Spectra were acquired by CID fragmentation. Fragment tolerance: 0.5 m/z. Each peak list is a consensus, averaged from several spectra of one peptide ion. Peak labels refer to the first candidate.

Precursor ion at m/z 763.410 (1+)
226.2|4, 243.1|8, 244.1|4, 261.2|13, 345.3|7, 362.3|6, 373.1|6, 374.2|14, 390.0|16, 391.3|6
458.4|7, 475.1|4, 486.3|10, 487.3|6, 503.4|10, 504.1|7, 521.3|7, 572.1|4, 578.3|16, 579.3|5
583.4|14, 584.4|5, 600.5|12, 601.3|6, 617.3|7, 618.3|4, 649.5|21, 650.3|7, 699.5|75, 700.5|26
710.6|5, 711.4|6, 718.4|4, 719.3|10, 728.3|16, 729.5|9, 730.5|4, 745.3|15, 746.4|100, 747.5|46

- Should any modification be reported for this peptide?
  No reportable modification.

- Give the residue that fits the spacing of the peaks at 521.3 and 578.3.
  Observed 57.0, residue mass 57.0, matched to glycine (G).

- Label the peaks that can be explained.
  261.2 -> y2 | 374.2 -> y3 | 521.3 -> y4 | 578.3 -> y5 | 649.5 -> y6 | 503.4 -> b5 | 745.3 -> precursor-H2O | 746.4 -> precursor-NH3 | 579.3 -> y5 iso1

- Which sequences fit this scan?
  NAGFINK
Confidence in the match: 0.99

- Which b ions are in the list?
  b5.

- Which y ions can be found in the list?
  y2, y3, y4, y5 and y6.

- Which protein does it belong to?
  Methionine--tRNA ligase (metG, P00959), residues 397 to 403.